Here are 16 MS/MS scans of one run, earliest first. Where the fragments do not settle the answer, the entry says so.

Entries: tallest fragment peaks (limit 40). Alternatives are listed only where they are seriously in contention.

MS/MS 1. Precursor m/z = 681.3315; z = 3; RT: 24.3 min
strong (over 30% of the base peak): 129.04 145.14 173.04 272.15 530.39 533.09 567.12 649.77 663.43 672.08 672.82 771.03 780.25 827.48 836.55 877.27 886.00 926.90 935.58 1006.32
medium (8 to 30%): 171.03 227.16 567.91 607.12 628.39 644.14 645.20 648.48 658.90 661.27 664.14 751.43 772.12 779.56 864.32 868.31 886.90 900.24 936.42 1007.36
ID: TAVVIGHTAE[+57.0215]GC[+57.0215]QQGNTNK, 20%; or TAVVIGH[+57.0215]TAEGC[+57.0215]QQGNTNK, 20%; or something unlisted, 60%
The doubt is over which residue is modified.
Peak annotations (best match):
| m/z | ion |
|---|---|
| 533.09 | y5 |
| 661.27 | y6 |
| 1006.32 | y9 |
| 751.43 | y13^2 |
| 780.25 | y14^2 |
| 836.55 | y15^2 |
| 886.00 | y16^2 |
| 935.58 | y17^2 |
| 173.04 | b2 |
| 272.15 | b3 |
| 129.04 | y1-H2O |
| 644.14 | y6-NH3 |
| 145.14 | a2 |
| 1007.36 | y9 13C |

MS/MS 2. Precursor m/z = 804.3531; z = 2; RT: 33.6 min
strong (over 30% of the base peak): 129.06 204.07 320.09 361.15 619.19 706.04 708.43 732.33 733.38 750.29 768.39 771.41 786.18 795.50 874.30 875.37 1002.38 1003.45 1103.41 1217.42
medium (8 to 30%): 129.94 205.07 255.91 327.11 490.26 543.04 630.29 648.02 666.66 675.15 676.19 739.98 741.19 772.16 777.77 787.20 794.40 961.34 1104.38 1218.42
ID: GM[+15.9949]DANTQAALEEE[+57.0215]R, 65%; or GM[+15.9949]DANTQAALEE[+57.0215]ER, 10%; or something unlisted, 25%
The doubt is over which residue is modified.
Peak annotations (best match):
| m/z | ion |
|---|---|
| 361.15 | y2 |
| 490.26 | y3 |
| 619.19 | y4 |
| 732.33 | y5 |
| 874.30 | y7 |
| 1002.38 | y8 |
| 1103.41 | y9 |
| 1217.42 | y10 |
| 320.09 | b3 |
| 961.34 | a10 |
| 795.50 | prec-H2O^2 |
| 733.38 | y5 13C |
| 875.37 | y7 13C |
| 1003.45 | y8 13C |
| 1104.38 | y9 13C |
| 1218.42 | y10 13C |

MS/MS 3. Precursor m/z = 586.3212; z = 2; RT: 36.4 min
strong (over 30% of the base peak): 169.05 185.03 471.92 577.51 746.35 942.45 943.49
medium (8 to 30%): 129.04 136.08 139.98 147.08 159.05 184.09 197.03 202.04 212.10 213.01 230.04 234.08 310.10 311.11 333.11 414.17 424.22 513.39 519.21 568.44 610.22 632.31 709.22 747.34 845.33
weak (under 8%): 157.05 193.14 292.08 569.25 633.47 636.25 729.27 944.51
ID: QTPVNIE[+57.0215]VSK, 90%
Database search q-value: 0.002
Peak annotations:
| m/z | ion |
|---|---|
| 147.08 | y1 |
| 234.08 | y2 |
| 333.11 | y3 |
| 519.21 | y4 |
| 632.31 | y5 |
| 746.35 | y6 |
| 845.33 | y7 |
| 942.45 | y8 |
| 471.92 | y8^2 |
| 230.04 | b2 |
| 129.04 | y1-H2O |
| 729.27 | y6-NH3 |
| 414.17 | y7-H2O^2 |
| 212.10 | b2-H2O |
| 310.10 | b3-NH3 |
| 636.25 | b6-NH3 |
| 202.04 | a2 |
| 577.51 | prec-H2O^2 |
| 633.47 | y5 13C |
| 747.34 | y6 13C |
| 943.49 | y8 13C |

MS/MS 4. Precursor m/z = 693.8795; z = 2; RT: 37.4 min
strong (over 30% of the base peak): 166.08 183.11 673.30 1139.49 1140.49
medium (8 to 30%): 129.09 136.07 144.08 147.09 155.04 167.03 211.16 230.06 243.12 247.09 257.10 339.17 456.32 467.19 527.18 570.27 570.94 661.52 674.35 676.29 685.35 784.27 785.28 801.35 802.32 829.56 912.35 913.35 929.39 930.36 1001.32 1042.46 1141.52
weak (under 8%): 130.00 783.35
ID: VM[+15.9949]PIQQPSTQIK isolated at M+1, 99%
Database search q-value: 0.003
Peak annotations:
| m/z | ion |
|---|---|
| 147.09 | y1 |
| 673.30 | y6 |
| 801.35 | y7 |
| 929.39 | y8 |
| 1042.46 | y9 |
| 1139.49 | y10 |
| 570.27 | y10^2 |
| 247.09 | b2 |
| 129.09 | y1-H2O |
| 243.12 | y2-NH3 |
| 783.35 | y7-H2O |
| 784.27 | y7-NH3 |
| 912.35 | y8-NH3 |
| 456.32 | y8-H2O^2 |
| 674.35 | y6 13C |
| 785.28 | y7-NH3 13C |
| 913.35 | y8-NH3 13C |
| 930.36 | y8 13C |
| 1140.49 | y10 13C |

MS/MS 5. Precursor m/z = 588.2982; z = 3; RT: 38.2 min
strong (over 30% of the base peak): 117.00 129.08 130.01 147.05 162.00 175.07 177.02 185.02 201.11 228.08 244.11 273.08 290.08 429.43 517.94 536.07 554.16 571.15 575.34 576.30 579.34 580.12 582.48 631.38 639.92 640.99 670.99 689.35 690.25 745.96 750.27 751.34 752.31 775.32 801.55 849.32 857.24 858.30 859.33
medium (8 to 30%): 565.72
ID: [+57.0215]-SQLVEDGKVNTIC[+57.0215]SR, 70%; or something unlisted, 30%
Peak annotations:
| m/z | ion |
|---|---|
| 175.07 | y1 |
| 750.27 | y6 |
| 849.32 | y7 |
| 517.94 | y9^2 |
| 575.34 | y10^2 |
| 639.92 | y11^2 |
| 689.35 | y12^2 |
| 745.96 | y13^2 |
| 273.08 | b2 |
| 117.00 | a1 |
| 582.48 | prec-H2O^3 |

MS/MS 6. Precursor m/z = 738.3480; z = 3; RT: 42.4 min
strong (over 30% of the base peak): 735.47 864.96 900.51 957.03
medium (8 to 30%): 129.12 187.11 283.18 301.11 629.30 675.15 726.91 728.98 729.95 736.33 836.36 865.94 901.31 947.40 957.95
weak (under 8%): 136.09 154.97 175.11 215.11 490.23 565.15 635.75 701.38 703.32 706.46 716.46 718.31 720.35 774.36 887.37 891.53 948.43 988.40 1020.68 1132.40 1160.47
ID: ATQLAGSDPDYSNRD[+57.0215]LYNR, 55%; or ATQLAGSDPD[+57.0215]YSNRDLYNR, 10%; or something unlisted, 35%
The doubt is over which residue is modified.
Peak annotations (best match):
| m/z | ion |
|---|---|
| 175.11 | y1 |
| 565.15 | y4 |
| 735.47 | y11^2 |
| 836.36 | y13^2 |
| 864.96 | y14^2 |
| 900.51 | y15^2 |
| 957.03 | y16^2 |
| 301.11 | b3 |
| 720.35 | y5-NH3 |
| 891.53 | y15-H2O^2 |
| 675.15 | y17-H2O^3 |
| 154.97 | b2-H2O |
| 716.46 | a8 |
| 283.18 | b3-H2O or y4^2 |
| 629.30 | b7 or y9^2 |
| 136.09 | imm. Y |

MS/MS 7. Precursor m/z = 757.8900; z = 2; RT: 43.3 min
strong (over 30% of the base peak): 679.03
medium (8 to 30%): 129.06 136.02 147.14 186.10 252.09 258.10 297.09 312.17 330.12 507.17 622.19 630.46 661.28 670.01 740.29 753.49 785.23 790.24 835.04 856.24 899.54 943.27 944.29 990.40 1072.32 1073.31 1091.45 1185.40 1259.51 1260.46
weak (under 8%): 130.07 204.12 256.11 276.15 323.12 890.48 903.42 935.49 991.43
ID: TGPPATSLETAD[+57.0215]AVK, 65%; or something unlisted, 35%
Peak annotations:
| m/z | ion |
|---|---|
| 147.14 | y1 |
| 661.28 | y6 |
| 790.24 | y7 |
| 903.42 | y8 |
| 990.40 | y9 |
| 1091.45 | y10 |
| 1259.51 | y12 |
| 630.46 | y12^2 |
| 679.03 | y13^2 |
| 256.11 | b3 |
| 129.06 | y1-H2O |
| 670.01 | y13-H2O^2 |
| 507.17 | b6-H2O |
| 991.43 | y9 13C |
| 1260.46 | y12 13C |

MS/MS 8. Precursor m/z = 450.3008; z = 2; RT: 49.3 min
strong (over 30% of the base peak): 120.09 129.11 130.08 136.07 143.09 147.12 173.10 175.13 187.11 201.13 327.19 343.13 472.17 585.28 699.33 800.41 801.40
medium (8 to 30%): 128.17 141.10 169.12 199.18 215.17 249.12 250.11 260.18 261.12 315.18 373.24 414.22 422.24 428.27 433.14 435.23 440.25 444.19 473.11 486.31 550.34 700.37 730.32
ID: VTNVLILK, 90%
Peak annotations:
| m/z | ion |
|---|---|
| 147.12 | y1 |
| 260.18 | y2 |
| 373.24 | y3 |
| 486.31 | y4 |
| 585.28 | y5 |
| 699.33 | y6 |
| 800.41 | y7 |
| 201.13 | b2 |
| 315.18 | b3 |
| 414.22 | b4 |
| 129.11 | y1-H2O |
| 173.10 | a2 |
| 700.37 | y6 13C |

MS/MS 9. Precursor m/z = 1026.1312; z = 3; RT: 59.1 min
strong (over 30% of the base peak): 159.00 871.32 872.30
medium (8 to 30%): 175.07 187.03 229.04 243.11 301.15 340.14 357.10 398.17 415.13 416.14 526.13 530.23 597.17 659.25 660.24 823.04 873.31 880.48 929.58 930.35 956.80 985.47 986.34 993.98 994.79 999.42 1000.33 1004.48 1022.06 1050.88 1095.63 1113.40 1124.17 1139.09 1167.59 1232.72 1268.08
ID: SVNNQAESFLQVDDDDE[+57.0215]NKPDENQIR, 20%; or SVNNQAESFLQVDDDD[+57.0215]ENKPDENQIR, 20%; or SVNNQAESFLQVDDD[+57.0215]DENKPDENQIR, 15%; or SVNNQAESFLQVDD[+57.0215]DDENKPDENQIR, 15%; or something unlisted, 30%
The doubt is over which residue is modified.
Peak annotations (best match):
| m/z | ion |
|---|---|
| 175.07 | y1 |
| 416.14 | y3 |
| 530.23 | y4 |
| 659.25 | y5 |
| 871.32 | y7 |
| 999.42 | y8 |
| 1113.40 | y9 |
| 993.98 | y16^2 |
| 1050.88 | y17^2 |
| 1124.17 | y18^2 |
| 1167.59 | y19^2 |
| 187.03 | b2 |
| 301.15 | b3 |
| 415.13 | b4 |
| 526.13 | b5-NH3 |
| 597.17 | b6-NH3 |
| 159.00 | a2 |
| 398.17 | y3-H2O or b4-NH3 |
| 823.04 | y13^2 or b15-H2O^2 |
| 880.48 | y14^2 or b16-H2O^2 |
| 660.24 | y5 13C |
| 872.30 | y7 13C |
| 1000.33 | y8 13C |

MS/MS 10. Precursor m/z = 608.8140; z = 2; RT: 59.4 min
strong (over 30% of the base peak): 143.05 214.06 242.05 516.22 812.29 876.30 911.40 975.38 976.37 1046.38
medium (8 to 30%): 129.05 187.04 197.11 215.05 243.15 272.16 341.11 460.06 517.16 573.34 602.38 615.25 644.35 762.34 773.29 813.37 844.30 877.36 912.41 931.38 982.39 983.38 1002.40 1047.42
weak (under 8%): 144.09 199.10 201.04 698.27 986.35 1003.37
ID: DVASAEALID[+57.0215]R, 30%; or something unlisted, 70%
Peak annotations:
| m/z | ion |
|---|---|
| 460.06 | y3 |
| 573.34 | y4 |
| 644.35 | y5 |
| 773.29 | y6 |
| 844.30 | y7 |
| 931.38 | y8 |
| 1002.40 | y9 |
| 197.11 | b2-H2O |
| 187.04 | a2 |
| 1003.37 | y9 13C |

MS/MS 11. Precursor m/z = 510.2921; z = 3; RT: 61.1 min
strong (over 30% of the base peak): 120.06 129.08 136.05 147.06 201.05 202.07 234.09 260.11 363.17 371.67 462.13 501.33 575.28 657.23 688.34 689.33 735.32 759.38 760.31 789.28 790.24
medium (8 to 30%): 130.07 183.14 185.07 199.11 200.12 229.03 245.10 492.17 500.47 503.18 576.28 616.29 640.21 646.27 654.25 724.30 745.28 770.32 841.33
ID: [+57.0215]-LKEDNLALLSDLK, 45%; or LKE[+57.0215]DNLALLSDLK, 15%; or LKED[+57.0215]NLALLSDLK, 10%; or something unlisted, 30%
The doubt is over which residue is modified.
Peak annotations (best match):
| m/z | ion |
|---|---|
| 147.06 | y1 |
| 260.11 | y2 |
| 462.13 | y4 |
| 575.28 | y5 |
| 688.34 | y6 |
| 759.38 | y7 |
| 616.29 | y11^2 |
| 657.23 | b5 |
| 770.32 | b6 |
| 841.33 | b7 |
| 129.08 | y1-H2O |
| 640.21 | b5-NH3 |
| 576.28 | y5 13C |
| 689.33 | y6 13C |

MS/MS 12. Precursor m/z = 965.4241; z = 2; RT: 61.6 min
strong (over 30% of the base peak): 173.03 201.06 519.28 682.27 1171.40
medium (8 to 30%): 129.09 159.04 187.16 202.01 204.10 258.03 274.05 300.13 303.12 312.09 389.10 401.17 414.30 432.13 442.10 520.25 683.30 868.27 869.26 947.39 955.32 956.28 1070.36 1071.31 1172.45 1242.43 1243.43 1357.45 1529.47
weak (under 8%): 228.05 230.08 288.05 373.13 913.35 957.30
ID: unassigned

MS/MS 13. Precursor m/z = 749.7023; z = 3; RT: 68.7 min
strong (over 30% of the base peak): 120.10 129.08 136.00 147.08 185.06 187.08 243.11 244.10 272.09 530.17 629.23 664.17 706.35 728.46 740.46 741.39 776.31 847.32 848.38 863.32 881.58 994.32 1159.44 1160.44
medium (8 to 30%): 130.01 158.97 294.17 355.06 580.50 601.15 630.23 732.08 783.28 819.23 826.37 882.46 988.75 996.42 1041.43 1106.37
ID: RATSNVFAM[+15.9949]FDQAQIQEFK, 99%
Cleavage: one end was not made by the enzyme
Peak annotations:
| m/z | ion |
|---|---|
| 147.08 | y1 |
| 294.17 | y2 |
| 664.17 | y5 |
| 863.32 | y7 |
| 1106.37 | y9 |
| 530.17 | b5 |
| 629.23 | b6 |
| 776.31 | b7 |
| 847.32 | b8 |
| 994.32 | b9 |
| 728.46 | b13^2 |
| 783.28 | b14-H2O^2 |
| 601.15 | a6 |
| 129.08 | a1 or y1-H2O |
| 120.10 | imm. F |
| 630.23 | b6 13C |
| 848.38 | b8 13C |

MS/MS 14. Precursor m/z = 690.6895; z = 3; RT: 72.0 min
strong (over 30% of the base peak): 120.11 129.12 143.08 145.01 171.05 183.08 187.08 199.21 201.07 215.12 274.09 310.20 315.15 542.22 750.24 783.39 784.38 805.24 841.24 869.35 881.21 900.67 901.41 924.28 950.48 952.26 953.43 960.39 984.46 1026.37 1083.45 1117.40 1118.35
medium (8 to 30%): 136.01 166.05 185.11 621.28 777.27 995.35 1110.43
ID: GLVTETSH[+57.0215]LDPIEGIEFR, 25%; or GLVTE[+57.0215]TSHLDPIEGIEFR, 10%; or GLVTETSHLD[+57.0215]PIEGIEFR, 5%; or something unlisted, 60%
The doubt is over which residue is modified.
Peak annotations (best match):
| m/z | ion |
|---|---|
| 621.28 | y5 |
| 750.24 | y6 |
| 960.39 | y8 |
| 901.41 | y15^2 |
| 950.48 | y16^2 |
| 171.05 | b2 |
| 136.01 | b3^2 |
| 995.35 | b9 |
| 1110.43 | b10 |
| 143.08 | a2 |
| 777.27 | y13-NH3^2 or y13-H2O^2 |
| 120.11 | imm. F |

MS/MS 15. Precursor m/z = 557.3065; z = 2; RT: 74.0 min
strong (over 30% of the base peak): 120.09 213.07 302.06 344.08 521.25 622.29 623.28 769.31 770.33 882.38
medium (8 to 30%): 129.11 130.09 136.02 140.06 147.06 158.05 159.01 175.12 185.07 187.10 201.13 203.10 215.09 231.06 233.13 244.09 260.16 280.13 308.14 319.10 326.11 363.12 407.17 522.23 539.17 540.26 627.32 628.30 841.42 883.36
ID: ETLFTNFLK isolated at M+1, 99%
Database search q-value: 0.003
Peak annotations:
| m/z | ion |
|---|---|
| 147.06 | y1 |
| 260.16 | y2 |
| 407.17 | y3 |
| 521.25 | y4 |
| 622.29 | y5 |
| 769.31 | y6 |
| 882.38 | y7 |
| 231.06 | b2 |
| 344.08 | b3 |
| 129.11 | y1-H2O |
| 213.07 | b2-H2O |
| 326.11 | b3-H2O |
| 203.10 | a2 |
| 120.09 | imm. F |
| 623.28 | y5 13C |
| 770.33 | y6 13C |
| 883.36 | y7 13C |

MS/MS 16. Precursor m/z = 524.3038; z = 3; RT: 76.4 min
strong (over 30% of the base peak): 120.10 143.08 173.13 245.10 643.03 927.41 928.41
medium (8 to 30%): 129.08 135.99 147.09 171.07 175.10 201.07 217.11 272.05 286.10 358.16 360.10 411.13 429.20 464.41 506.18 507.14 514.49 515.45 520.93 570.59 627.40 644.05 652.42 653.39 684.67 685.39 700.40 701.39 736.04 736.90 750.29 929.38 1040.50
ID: VADPFLPLKEALEK isolated at M+1, 85%; or something unlisted, 15%
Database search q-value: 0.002
Peak annotations:
| m/z | ion |
|---|---|
| 147.09 | y1 |
| 927.41 | y8 |
| 464.41 | y8^2 |
| 1040.50 | y9 |
| 520.93 | y9^2 |
| 643.03 | y11^2 |
| 429.20 | y11^3 |
| 700.40 | y12^2 |
| 736.04 | y13^2 |
| 171.07 | b2 |
| 286.10 | b3 |
| 129.08 | y1-H2O |
| 143.08 | a2 |
| 120.10 | imm. F |
| 928.41 | y8 13C |

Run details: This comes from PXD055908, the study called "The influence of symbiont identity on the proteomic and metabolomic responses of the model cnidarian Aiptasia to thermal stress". The sample originates from Exaiptasia diaphana. Conditions of this sample: material: host tissue fraction (symbionts removed). Cleavage enzyme: trypsin. The instrument was Orbitrap Fusion Lumos, and the fragmentation method was HCD. Low-resolution MS/MS; allow 0.5 m/z on fragment masses.